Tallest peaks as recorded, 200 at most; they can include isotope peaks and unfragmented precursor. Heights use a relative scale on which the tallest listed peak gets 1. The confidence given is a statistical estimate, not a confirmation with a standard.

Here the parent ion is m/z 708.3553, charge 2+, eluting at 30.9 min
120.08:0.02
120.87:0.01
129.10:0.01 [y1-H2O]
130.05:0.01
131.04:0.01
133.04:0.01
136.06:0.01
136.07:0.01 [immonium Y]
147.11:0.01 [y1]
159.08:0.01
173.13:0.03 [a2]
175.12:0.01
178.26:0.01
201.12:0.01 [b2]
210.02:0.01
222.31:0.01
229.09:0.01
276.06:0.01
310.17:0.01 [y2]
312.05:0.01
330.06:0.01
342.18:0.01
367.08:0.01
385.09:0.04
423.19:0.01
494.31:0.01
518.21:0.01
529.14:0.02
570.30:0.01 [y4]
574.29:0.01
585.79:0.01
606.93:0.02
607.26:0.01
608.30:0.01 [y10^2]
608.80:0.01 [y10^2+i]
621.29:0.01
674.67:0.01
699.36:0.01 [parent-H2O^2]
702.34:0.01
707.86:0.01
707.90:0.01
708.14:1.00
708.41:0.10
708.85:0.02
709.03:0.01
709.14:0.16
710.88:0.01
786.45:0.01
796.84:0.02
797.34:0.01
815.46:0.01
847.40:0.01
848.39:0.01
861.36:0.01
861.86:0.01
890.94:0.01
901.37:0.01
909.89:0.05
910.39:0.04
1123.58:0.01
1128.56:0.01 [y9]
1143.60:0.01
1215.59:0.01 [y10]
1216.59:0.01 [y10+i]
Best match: SISSDEVKPYYK (probable)
Monoisotopic mass: 1414.6980 Da | Precursor mass error: -1.4 ppm | Backbone bonds with an ion: 5 of 11 | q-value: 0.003

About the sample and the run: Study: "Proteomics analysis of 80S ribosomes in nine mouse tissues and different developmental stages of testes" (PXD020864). The sample was prepared from Mus musculus. 80S monosomes isolated; proteins extracted in urea buffer, trypsin digested, desalted on tC18 Sep-Pak; nanoLC (Easy-nLC 1200, PepMap C18 trap and 25 cm analytical column) coupled to Orbitrap Fusion Lumos. Recorded for this sample: material: liver; time: adult; extract: 80S ribosome (monosome) proteins. Enzymatic digestion was performed using trypsin. Spectra were recorded on Orbitrap Fusion Lumos using HCD fragmentation.